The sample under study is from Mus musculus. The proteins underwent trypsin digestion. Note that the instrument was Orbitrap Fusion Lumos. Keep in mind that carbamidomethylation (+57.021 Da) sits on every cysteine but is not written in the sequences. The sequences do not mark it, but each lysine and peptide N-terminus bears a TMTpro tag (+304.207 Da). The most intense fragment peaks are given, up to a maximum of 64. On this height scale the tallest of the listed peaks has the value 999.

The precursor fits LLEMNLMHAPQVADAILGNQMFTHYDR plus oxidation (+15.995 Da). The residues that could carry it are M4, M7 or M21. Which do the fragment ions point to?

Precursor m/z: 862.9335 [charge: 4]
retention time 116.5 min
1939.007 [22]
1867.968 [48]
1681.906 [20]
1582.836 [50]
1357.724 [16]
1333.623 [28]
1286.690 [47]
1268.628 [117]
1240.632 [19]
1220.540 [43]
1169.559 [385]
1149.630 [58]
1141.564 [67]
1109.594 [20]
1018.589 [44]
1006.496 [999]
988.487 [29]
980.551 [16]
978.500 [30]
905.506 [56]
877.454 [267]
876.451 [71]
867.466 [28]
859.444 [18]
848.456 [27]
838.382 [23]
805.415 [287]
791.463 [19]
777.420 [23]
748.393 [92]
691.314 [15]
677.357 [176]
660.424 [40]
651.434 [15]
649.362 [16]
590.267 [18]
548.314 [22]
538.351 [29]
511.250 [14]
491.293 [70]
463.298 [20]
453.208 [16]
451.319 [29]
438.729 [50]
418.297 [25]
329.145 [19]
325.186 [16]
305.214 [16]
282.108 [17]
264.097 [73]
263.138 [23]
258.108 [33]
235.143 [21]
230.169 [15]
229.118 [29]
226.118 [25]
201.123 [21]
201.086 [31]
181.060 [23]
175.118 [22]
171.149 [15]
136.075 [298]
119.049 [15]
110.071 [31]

The signal assigned to b7 at 1149.630, b11 at 1582.836 and b14 at 1867.968 is compatible with M21 and not with M7. The modification must be on M21, not on M4, to fit b5 at 905.506, b7 at 1149.630 and b11 at 1582.836. The site turns out to be M21: LLEMNLMHAPQVADAILGNQM[+15.9949]FTHYDR.

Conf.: 99%
Peak labels: imm(H) 110.071, imm(Y) 136.075, y1 175.118, int. ADA 258.108, cleaved tag 305.214, int. PQV 325.186, y7^3 329.145, b1 418.297, y3 453.208, int. PQVAD 511.250, y4 590.267, b3 660.424, y5 691.314, b4 791.463, y6 838.382, b5 905.506, b6 1018.589, b7 1149.630, y10-CH4SO 1220.540, b8 1286.690, y11-CH4SO 1333.623, b9 1357.724, b11 1582.836, b12 1681.906, b14 1867.968, b15 1939.007